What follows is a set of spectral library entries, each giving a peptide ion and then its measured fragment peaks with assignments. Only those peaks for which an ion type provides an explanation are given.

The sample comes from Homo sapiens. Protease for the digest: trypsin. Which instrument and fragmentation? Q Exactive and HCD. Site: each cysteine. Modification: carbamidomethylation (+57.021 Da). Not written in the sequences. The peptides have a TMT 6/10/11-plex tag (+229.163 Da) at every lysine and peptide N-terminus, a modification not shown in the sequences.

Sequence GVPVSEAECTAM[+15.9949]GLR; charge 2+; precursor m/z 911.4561
<peaks>
158.092 | 69 "y1-NH3"
175.119 | 203 "y1"
230.170 | 378 "tag ion"
259.197 | 132 "a1"
287.192 | 958 "b1"
345.225 | 77 "y3"
358.266 | 1000 "a2"
386.261 | 738 "b2"
499.299 | 54 "y5-CH4SO"
554.388 | 70 "a4"
582.382 | 138 "b4"
613.283 | 42 "int PVSEAE"
669.415 | 51 "b5"
760.379 | 97 "y7-CH4SO"
798.457 | 94 "b6"
869.495 | 41 "b7"
879.458 | 37 "precursor-CH4SO 2+"
960.458 | 136 "y9-CH4SO"
998.539 | 84 "b8"
1176.530 | 87 "y11-CH4SO"
1372.654 | 219 "y13-CH4SO"
</peaks>
Match confidence: 0.99

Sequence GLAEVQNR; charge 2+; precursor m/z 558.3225
<peaks>
101.071 | 61 "imm. Q"
112.087 | 77 "imm. R-NH3"
158.093 | 101 "y1-NH3"
175.119 | 425 "y1"
201.087 | 40 "int AE"
228.135 | 37 "int VQ"
230.170 | 313 "tag ion"
259.197 | 36 "a1"
272.135 | 161 "y2-NH3"
287.192 | 153 "b1"
289.163 | 58 "y2"
372.282 | 105 "a2"
400.194 | 35 "y3-NH3"
400.277 | 205 "b2"
417.221 | 44 "y3"
428.213 | 36 "int AEVQ"
471.314 | 232 "b3"
499.262 | 50 "y4-NH3"
516.289 | 277 "y4"
549.810 | 155 "precursor-NH3 2+"
572.363 | 103 "a4"
600.357 | 1000 "b4"
645.332 | 93 "y5"
671.433 | 118 "a5"
699.426 | 413 "b5"
716.370 | 165 "y6"
827.485 | 173 "b6"
829.456 | 50 "y7"
913.528 | 36 "a7"
941.533 | 91 "b7"
</peaks>
Match confidence: 0.99